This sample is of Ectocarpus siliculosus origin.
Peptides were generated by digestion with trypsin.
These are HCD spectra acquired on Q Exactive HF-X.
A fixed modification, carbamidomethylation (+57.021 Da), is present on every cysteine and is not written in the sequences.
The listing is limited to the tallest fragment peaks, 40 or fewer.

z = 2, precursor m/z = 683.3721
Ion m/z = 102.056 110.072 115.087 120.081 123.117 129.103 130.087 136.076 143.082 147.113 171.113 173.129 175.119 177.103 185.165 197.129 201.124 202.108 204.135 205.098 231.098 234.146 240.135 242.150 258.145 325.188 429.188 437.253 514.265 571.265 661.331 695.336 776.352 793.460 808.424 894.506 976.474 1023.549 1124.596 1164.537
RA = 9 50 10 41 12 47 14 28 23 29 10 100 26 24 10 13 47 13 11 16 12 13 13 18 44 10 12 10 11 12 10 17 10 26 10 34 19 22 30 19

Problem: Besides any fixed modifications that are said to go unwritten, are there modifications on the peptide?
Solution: Nope.

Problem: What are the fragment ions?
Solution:
175.12 y1
437.25 y3
793.46 y7
894.51 y8
1023.55 y9
1124.60 y10
143.08 b2
242.15 b3
325.19 b4-H2O
115.09 a2
102.06 imm E
136.08 imm Y

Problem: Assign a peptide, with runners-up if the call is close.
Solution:
  AAVTETGSLVVYR (confidence 99%)
Apparently also in the isolation window: SLGMSLDFHETK, charge 2, m/z 682.83; its peaks: y1 147.11, b2 201.12, b3 258.15, y4 514.27, y5 661.33, y8 976.47, y10 1164.54